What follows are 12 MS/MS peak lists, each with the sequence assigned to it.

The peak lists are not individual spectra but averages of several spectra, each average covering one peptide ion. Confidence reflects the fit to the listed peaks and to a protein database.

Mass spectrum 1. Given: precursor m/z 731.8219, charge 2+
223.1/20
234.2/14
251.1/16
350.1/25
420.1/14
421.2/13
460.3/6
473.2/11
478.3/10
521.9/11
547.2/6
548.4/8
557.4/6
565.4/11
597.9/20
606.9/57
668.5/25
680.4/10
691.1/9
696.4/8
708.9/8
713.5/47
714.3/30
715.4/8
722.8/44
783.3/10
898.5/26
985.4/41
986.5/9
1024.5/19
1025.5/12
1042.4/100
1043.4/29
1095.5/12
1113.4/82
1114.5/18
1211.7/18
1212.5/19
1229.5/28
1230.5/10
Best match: SYVAGSDDTM[Oxidation]SVSK (prob. 0.99)
Explained intensity: 84%
From protein: UDP-N-acetylglucosamine transferase subunit alg14 (alg14, O14199)
Assignments: 1042.4: y10, 1113.4: y11, 606.9: y12++, 722.8: precursor-H2O++, 985.4: y9, 1043.4: b10, 1229.5: b12, 898.5: y8, 668.5: y6, 350.1: b3, 223.1: a2, 597.9: y12-H2O++, 1024.5: y10-H2O, 1212.5: y12, 1114.5: y11 iso1, 251.1: b2, 234.2: y2, 420.1: y4, 421.2: b4, 1025.5: y10-H2O iso1, 1095.5: y11-H2O, 565.4: b6, 521.9: y10++, 478.3: b5, 783.3: y7, 680.4: b7, 1230.5: b12 iso1, 986.5: y9 iso1, 548.4: y11-H2O++, 547.2: b6-H2O, 557.4: y11++, 460.3: b5-H2O

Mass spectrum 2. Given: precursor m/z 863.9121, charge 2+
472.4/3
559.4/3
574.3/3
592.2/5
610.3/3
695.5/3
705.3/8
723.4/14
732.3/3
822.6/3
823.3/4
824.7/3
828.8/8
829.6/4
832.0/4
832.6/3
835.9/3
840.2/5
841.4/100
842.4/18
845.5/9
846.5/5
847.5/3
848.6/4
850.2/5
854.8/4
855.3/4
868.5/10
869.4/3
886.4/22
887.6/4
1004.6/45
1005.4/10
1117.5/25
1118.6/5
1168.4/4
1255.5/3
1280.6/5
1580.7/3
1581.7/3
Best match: TEDTYLYPANSPEVK (prob. 0.99)
Explained intensity: 80%
From protein: Uncharacterized protein C115.02c (SPBC115.02c, O42895)
Assignments: 841.4: y8, 1004.6: y9, 1117.5: y10, 886.4: b7, 842.4: y8 iso1, 723.4: b6, 1005.4: y9 iso1, 868.5: b7-H2O, 705.3: b6-H2O, 1118.6: y10 iso1, 592.2: b5-H2O, 1280.6: y11, 854.8: precursor-H2O++, 823.3: y8-H2O, 1168.4: b10, 887.6: b7 iso1, 610.3: b5, 1580.7: b14, 1255.5: b11, 472.4: y4, 869.4: b7-H2O iso1, 1581.7: b14 iso1

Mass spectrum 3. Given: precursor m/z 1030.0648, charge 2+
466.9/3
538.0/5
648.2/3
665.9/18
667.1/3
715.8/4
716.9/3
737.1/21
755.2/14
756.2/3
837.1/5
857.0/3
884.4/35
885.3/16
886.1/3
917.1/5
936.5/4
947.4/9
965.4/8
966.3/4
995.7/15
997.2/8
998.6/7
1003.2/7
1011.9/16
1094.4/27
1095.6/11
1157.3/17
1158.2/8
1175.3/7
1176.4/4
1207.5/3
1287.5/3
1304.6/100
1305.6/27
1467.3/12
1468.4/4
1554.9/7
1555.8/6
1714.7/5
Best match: YAAAGASYPLPIPASGLLAQK (prob. 0.90)
Explained intensity: 73%
From protein: Uncharacterized protein C630.07c (SPAC630.07c, Q9UUH5)
Assignments: 1304.6: y13, 884.4: y9, 1094.4: y11, 1305.6: y13 iso1, 737.1: b8-H2O, 1157.3: b12-H2O, 885.3: y9 iso1, 755.2: b8, 1095.6: y11 iso1, 947.4: b10-H2O, 997.2: y10, 1158.2: b12-H2O iso1, 965.4: b10, 1175.3: b12, 1554.9: y15, 1555.8: y15 iso1, 1176.4: b12 iso1, 966.3: b10 iso1, 756.2: b8 iso1, 1287.5: y13-NH3, 1207.5: y12

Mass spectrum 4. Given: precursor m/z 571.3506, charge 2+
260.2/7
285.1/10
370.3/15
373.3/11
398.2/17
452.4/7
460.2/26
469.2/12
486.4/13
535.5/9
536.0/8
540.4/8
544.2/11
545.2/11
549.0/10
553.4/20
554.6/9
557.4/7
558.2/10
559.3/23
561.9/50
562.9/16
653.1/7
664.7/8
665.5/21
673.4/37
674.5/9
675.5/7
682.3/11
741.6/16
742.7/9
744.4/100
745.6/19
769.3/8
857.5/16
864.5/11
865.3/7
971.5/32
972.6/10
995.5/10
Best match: VANLANVSILK (prob. 0.99)
Explained intensity: 67%
From protein: GID complex subunit 8 (gid8, Q10446)
Assignments: 744.4: y7, 561.9: precursor-H2O++, 673.4: y6, 971.5: y9, 460.2: y4, 559.3: y5, 745.6: y7 iso1, 398.2: b4, 857.5: y8, 486.4: y9++, 469.2: b5, 373.3: y3, 864.5: b9-H2O, 682.3: b7, 972.6: y9 iso1, 285.1: b3, 995.5: b10, 674.5: y6 iso1, 769.3: b8, 260.2: y2

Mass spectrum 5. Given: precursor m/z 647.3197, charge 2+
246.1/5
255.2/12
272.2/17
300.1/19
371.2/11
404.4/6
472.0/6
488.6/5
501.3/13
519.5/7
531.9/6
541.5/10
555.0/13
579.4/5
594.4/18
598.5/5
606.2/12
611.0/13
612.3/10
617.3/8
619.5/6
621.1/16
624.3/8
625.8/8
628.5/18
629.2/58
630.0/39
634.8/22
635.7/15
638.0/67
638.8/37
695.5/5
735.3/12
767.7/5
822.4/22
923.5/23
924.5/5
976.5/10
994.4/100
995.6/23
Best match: WLATSSEDGTVK (prob. 0.99)
Explained intensity: 48%
From protein: Target of rapamycin complex subunit wat1 (pop3, O74184)
Assignments: 994.4: y10, 638.0: precursor-H2O++, 923.5: y9, 995.6: y10 iso1, 822.4: y8, 300.1: b2, 272.2: a2, 501.3: y5-H2O, 735.3: y7, 371.2: b3, 976.5: y10-H2O, 404.4: y4, 246.1: y2, 924.5: y9 iso1

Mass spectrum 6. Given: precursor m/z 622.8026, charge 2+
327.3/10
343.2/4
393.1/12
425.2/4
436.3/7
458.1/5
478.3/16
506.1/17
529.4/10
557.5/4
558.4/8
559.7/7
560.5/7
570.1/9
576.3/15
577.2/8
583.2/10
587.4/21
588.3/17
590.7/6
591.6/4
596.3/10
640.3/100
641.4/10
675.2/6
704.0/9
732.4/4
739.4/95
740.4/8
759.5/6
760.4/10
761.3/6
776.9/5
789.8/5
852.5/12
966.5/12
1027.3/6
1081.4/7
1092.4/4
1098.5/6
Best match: YDNLVGM[Oxidation]FAAK (prob. 0.99)
Explained intensity: 59%
From protein: Histidine--tRNA ligase, mitochondrial (hts1, O43011)
Assignments: 640.3: y6, 739.4: y7, 506.1: b4, 478.3: a4, 393.1: b3, 966.5: y9, 852.5: y8, 641.4: y6 iso1, 583.2: y5, 740.4: y7 iso1, 436.3: y4, 1027.3: b9, 1098.5: b10

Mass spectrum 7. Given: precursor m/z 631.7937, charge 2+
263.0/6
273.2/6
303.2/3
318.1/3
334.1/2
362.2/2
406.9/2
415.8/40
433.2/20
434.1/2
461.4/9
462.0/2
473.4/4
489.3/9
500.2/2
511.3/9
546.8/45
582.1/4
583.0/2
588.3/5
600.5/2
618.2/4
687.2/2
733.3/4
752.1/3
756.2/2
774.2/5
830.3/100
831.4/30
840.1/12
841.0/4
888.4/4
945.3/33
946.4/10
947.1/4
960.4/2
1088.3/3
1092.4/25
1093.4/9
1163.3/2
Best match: VAFDPDEWQR (prob. 0.99)
Explained intensity: 81%
From protein: Uncharacterized helicase C694.02 (SPAC694.02, Q9P7T8)
Assignments: 830.3: y6, 546.8: y8++, 415.8: y6++, 945.3: y7, 831.4: y6 iso1, 1092.4: y8, 433.2: b4, 946.4: y7 iso1, 1093.4: y8 iso1, 489.3: y3, 774.2: b7, 582.1: y9++, 733.3: y5, 618.2: y4, 1088.3: b9, 303.2: y2, 318.1: b3, 960.4: b8, 1163.3: y9, 756.2: b7-H2O, 434.1: b4 iso1

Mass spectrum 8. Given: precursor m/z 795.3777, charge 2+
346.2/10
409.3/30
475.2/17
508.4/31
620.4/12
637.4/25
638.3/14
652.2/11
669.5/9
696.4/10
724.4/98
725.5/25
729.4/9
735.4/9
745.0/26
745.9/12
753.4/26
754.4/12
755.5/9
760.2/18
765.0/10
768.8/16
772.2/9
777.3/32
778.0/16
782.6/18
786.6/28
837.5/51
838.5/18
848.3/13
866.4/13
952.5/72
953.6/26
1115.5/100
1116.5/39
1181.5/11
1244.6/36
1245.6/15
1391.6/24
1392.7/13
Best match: TPFEYDISEVSFR (prob. 0.99)
Explained intensity: 81%
From protein: Cell wall alpha-1,3-glucan synthase ags1 (ags1, Q9USK8)
Assignments: 1115.5: y9, 724.4: y6, 952.5: y8, 837.5: y7, 1116.5: y9 iso1, 1244.6: y10, 508.4: y4, 409.3: y3, 786.6: precursor-H2O++, 745.0: y12++, 753.4: b6, 953.6: y8 iso1, 725.5: y6 iso1, 637.4: y5, 1391.6: y11, 838.5: y7 iso1, 475.2: b4, 1245.6: y10 iso1, 638.3: b5, 866.4: b7, 1392.7: y11 iso1, 754.4: b6 iso1, 620.4: b5-H2O or y5-NH3, 1181.5: b10, 346.2: b3, 696.4: y11++, 735.4: b6-H2O

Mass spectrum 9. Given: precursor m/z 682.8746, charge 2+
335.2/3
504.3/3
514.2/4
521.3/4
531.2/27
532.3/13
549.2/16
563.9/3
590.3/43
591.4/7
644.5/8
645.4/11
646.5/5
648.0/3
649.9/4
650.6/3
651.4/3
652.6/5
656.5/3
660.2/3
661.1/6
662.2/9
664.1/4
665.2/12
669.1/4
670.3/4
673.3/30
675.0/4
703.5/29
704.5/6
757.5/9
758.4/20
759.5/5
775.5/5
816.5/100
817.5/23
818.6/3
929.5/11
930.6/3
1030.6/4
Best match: YGNTILLPASTSK (prob. 0.99)
Explained intensity: 73%
From protein: Uncharacterized protein C4G9.14 (SPAC4G9.14, Q10244)
Assignments: 816.5: y8, 590.3: y6, 703.5: y7, 531.2: b5-H2O, 817.5: y8 iso1, 758.4: b7-NH3, 549.2: b5, 929.5: y9, 645.4: b6-NH3, 662.2: b6, 757.5: b7-H2O, 644.5: b6-H2O, 591.4: y6 iso1, 704.5: y7 iso1, 646.5: b6-NH3 iso1, 759.5: b7-NH3 iso1, 775.5: b7, 521.3: a5, 930.6: y9 iso1

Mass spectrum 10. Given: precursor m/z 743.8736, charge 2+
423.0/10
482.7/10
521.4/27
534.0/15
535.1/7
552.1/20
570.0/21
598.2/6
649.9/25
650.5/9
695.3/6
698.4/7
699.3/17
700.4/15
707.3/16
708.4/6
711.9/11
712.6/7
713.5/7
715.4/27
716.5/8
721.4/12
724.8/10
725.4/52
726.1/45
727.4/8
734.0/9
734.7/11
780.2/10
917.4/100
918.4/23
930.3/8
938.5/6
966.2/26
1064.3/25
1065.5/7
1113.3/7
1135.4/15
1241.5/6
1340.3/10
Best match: STYAM[Oxidation]PLWFQVK (prob. 0.99)
Explained intensity: 51%
From protein: Brefeldin A resistance protein (bfr1, P41820)
Assignments: 917.4: y7, 966.2: b8, 1064.3: y8, 649.9: y10++, 918.4: y7 iso1, 570.0: b5, 552.1: b5-H2O, 707.3: y5, 1135.4: y9, 734.7: precursor-H2O++, 780.2: b7, 1340.3: b11, 423.0: b4, 1065.5: y8 iso1, 1113.3: b9, 708.4: y5 iso1, 1241.5: b10

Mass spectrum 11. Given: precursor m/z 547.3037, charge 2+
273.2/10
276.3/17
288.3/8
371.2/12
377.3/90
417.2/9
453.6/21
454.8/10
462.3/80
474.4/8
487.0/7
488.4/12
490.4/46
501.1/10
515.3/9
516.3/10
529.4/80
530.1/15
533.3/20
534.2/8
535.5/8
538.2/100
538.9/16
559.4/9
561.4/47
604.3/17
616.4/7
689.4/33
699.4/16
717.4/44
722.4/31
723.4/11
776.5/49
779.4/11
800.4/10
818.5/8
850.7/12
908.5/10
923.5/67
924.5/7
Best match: VAFSQALTTR (prob. 0.99)
Explained intensity: 68%
From protein: CBP3-like protein (cbp3, Q9USK6)
Assignments: 538.2: precursor-H2O++, 377.3: y3, 462.3: y8++, 923.5: y8, 776.5: y7, 561.4: y5, 490.4: y4, 717.4: b7, 689.4: y6, 533.3: b5, 276.3: y2, 604.3: b6, 699.4: b7-H2O, 800.4: b8-H2O, 516.3: b5-NH3, 515.3: b5-H2O, 818.5: b8, 534.2: b5 iso1, 924.5: y8 iso1

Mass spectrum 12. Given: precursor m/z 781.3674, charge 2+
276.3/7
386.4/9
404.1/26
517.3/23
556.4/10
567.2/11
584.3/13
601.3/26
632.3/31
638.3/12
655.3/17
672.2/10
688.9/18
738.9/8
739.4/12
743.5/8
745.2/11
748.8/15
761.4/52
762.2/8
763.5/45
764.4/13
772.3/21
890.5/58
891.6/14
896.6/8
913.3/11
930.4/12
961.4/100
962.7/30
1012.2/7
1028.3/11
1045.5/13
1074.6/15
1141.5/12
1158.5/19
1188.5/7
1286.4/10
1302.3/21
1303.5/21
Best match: VC[Carbamidomethyl]NNLAEEDIQTR (prob. 0.99)
Explained intensity: 66%
From protein: Protein dop1 (dop1, Q9C0Z4)
Assignments: 961.4: y8, 890.5: y7, 761.4: y6, 632.3: y5, 601.3: b5, 404.1: y3, 517.3: y4, 772.3: precursor-H2O++, 1158.5: b10, 655.3: b6-NH3, 1074.6: y9, 891.6: y7 iso1, 1045.5: b9, 584.3: b5-NH3, 1141.5: b10-NH3, 930.4: b8, 1028.3: b9-NH3, 913.3: b8-NH3, 672.2: b6, 743.5: y6-H2O, 276.3: y2, 1188.5: y10

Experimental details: Sample origin: Schizosaccharomyces pombe. Fragmented using CID. MS2 resolution: low (0.5 m/z tolerance).